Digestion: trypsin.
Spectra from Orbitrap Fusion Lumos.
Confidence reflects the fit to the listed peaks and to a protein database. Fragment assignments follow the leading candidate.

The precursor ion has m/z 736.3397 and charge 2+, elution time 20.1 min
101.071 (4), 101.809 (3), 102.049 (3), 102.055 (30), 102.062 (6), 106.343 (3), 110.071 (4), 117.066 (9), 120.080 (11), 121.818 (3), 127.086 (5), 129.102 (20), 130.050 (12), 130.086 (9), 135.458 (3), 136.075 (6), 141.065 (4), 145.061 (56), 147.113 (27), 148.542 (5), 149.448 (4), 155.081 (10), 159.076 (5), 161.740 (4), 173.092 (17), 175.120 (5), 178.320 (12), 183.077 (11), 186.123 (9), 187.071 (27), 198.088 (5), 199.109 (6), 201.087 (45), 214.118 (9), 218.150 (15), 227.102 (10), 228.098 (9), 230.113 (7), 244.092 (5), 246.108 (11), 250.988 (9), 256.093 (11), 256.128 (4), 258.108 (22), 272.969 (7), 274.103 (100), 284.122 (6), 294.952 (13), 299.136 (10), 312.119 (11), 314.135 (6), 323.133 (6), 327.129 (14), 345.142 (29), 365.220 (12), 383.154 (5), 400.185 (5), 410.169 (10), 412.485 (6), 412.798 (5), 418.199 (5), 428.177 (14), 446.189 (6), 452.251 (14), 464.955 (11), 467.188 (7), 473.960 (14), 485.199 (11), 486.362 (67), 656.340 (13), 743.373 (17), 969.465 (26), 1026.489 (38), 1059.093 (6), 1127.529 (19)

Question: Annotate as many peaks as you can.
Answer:
102.055 immonium E
117.066 a_2
120.080 immonium F
127.086 int GP-CO
129.102 y_1-H2O
130.086 y_1-NH3
141.065 int TG-H2O
145.061 b_2
147.113 y_1
155.081 int GP
159.076 int TG
173.092 int AT
183.077 int EA-H2O
187.071 int GE
199.109 int PE-CO
201.087 int EA
218.150 y_2
227.102 int PE
230.113 int ATG
246.108 a_3
256.093 b_3-H2O
256.128 int TGP
258.108 int GEA
274.103 b_3
284.122 int GPE
314.135 int PES
327.129 b_4-H2O
345.142 b_4
365.220 y_3
428.177 b_5-H2O
446.189 b_5
452.251 y_4
485.199 b_6-H2O
656.340 y_6
743.373 y_7
969.465 y_9
1026.489 y_10
1127.529 y_11

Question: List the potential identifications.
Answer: SGEATGPESGFSFAK (prob. 99%)